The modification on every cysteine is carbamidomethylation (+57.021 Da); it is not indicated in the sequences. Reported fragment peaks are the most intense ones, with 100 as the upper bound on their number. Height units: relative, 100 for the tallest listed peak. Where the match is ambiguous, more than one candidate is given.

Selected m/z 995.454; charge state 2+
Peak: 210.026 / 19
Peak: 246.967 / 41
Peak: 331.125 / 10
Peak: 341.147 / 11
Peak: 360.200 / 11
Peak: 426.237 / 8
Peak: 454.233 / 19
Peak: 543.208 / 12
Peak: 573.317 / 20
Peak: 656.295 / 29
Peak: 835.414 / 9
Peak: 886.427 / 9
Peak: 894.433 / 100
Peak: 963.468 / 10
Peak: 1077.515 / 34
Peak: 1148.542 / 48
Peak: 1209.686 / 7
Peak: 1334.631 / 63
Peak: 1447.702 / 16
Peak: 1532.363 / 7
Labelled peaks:
360.200  y3
573.317  y5
835.414  y7
963.468  y8
1077.515  y9
1148.542  y10
1334.631  y11
1447.702  y12
894.433  y16++
543.208  b6
656.295  b7
341.147  PN[+0.9840]GA internal
454.233  PN[+0.9840]GAI internal
Top hit: SDPN[+0.9840]GAIWANQFDNVANR
Estimated confidence: probable, 95%
Share of listed intensity explained: 79%
Bond coverage: 9 of 17
Precursor neutral mass: 1988.893 Da
Order not shown by the fragments: S1-D2, P3-A6, F12-D13, N14-V15, A16-R18

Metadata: Proteins were proteolysed with trypsin. The spectra were recorded on Q Exactive.